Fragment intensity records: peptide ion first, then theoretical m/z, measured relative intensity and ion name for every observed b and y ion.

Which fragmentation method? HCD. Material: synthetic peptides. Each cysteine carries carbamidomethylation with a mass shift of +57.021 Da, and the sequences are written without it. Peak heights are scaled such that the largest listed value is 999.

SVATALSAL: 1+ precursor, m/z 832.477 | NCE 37
132.102 82 y1
187.108 999 b2
203.139 167 y2
258.145 582 b3
290.171 74 y3
359.193 325 b4
403.255 20 y4
430.230 220 b5
543.314 31 b6

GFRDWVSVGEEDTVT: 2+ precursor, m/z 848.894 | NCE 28
120.066 82 y1
205.097 10 b2
219.134 238 y2
320.182 31 y3
361.198 71 b3
424.706 8 b7++
435.209 15 y4
476.225 88 b4
502.751 15 b9++
564.251 21 y5
567.272 65 b10++
631.794 77 b11++
662.305 191 b5
689.307 111 b12++
739.831 424 b13++
750.315 36 y7
761.373 999 b6
848.405 358 b7
936.416 42 y9
947.473 785 b8
1004.495 130 b9
1035.484 7 y10
1133.537 292 b10
1262.580 170 b11
1377.607 190 b12
1478.655 198 b13
1577.723 22 b14

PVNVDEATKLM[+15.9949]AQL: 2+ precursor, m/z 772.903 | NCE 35
132.102 22 y1
197.128 754 b2
260.160 80 y2
311.171 999 b3
331.198 25 y3
410.240 142 b4
478.233 25 y4
525.267 110 b5
654.309 69 b6
707.356 24 b13++
719.412 72 y6
725.346 54 b7
820.460 46 y7
826.394 25 b8
891.497 45 y8
954.489 65 b9
1020.539 29 y9
1135.566 47 y10

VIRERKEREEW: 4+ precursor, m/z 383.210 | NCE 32
205.097 158 y1
213.160 50 b2
327.706 118 b5++
356.553 233 b8+++
369.261 56 b3
391.753 92 b6++
399.567 416 b9+++
439.893 38 y9+++
442.581 999 b10+++
477.588 584 y10+++
498.303 105 b4
516.765 41 y7++
619.283 102 y4

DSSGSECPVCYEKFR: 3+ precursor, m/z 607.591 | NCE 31
175.119 294 y1
203.066 420 b2
322.187 136 y2
450.282 190 y3
451.713 117 y6++
501.247 127 y7++
549.774 920 y8++
579.325 184 y4
629.789 922 y9++
694.310 238 y10++
737.826 323 y11++
742.388 306 y5
766.337 536 y12++
809.853 566 y13++
902.419 668 y6
1001.487 209 y7
1098.540 999 y8
1258.571 98 y9

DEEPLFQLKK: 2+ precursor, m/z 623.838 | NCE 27
147.113 99 y1
245.077 934 b2
275.208 69 y2
332.213 1 y5++
374.119 305 b3
388.292 49 y3
388.755 8 y6++
437.281 490 y7++
471.172 34 b4
501.803 165 y8++
516.350 71 y4
566.324 116 y9++
584.256 22 b5
663.419 136 y5
731.325 25 b6
776.503 57 y6
859.383 25 b7
873.556 999 y7
972.467 27 b8
1002.598 119 y8
1100.562 3 b9